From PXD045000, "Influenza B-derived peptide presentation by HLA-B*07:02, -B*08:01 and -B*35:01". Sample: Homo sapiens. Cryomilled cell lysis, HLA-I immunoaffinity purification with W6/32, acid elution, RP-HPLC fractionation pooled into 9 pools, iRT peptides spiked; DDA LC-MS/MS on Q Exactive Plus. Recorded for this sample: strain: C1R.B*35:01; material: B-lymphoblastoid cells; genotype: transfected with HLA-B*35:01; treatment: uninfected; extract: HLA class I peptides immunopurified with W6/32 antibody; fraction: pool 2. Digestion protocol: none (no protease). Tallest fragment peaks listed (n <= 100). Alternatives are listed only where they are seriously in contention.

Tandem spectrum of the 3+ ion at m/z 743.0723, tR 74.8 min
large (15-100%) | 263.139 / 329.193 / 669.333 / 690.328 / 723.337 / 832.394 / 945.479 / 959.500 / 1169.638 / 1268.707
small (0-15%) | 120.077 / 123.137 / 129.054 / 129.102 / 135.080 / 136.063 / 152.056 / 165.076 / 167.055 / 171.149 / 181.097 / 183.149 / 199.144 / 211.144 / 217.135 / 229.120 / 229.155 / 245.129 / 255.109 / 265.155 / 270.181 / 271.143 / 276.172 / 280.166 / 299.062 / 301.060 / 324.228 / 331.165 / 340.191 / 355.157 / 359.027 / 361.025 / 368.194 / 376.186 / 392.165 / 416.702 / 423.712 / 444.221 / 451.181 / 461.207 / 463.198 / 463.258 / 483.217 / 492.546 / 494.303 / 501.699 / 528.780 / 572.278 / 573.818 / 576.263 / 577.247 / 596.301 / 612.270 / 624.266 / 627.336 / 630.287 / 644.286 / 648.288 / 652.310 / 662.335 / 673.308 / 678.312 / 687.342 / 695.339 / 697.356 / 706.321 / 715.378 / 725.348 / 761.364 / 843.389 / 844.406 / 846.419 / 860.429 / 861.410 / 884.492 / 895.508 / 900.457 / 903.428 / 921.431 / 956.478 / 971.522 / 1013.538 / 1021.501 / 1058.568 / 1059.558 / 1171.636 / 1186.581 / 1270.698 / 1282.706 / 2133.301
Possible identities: {"VVAPFM(ox)ANIPLLLYPQDGPR": "secure, 99%"}
PTMs: oxidation on M6
Elemental formula: C104H163N25O27S
Bonds covered: 12 of 19
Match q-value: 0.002
Species: Homo sapiens
Measured neutral mass: 2226.195 Da
Residues the ladder does not order: P4-N8, G18-R20
Marked peaks: 669.333 -> y6, 832.394 -> y7, 959.500 -> b9, 945.479 -> y8, 1268.707 -> y11, 1169.638 -> b11, 329.193 -> y3, 690.328 -> internal PFM(ox)ANI, 211.144 -> internal IP, 1058.568 -> y9, 846.419 -> b8, 199.144 -> b2, 324.228 -> internal IPL, 577.247 -> internal PFM(ox)AN, 183.149 -> internal IP-CO, 171.149 -> a2, 1171.636 -> y10, 416.702 -> y7++, 392.165 -> internal PFM(ox), 444.221 -> y4, 572.278 -> y5, 895.508 -> b9-CH4SO, 217.135 -> internal PF-CO, 463.198 -> internal APFM(ox), 270.181 -> b3, 652.310 -> y6-NH3, 245.129 -> internal PF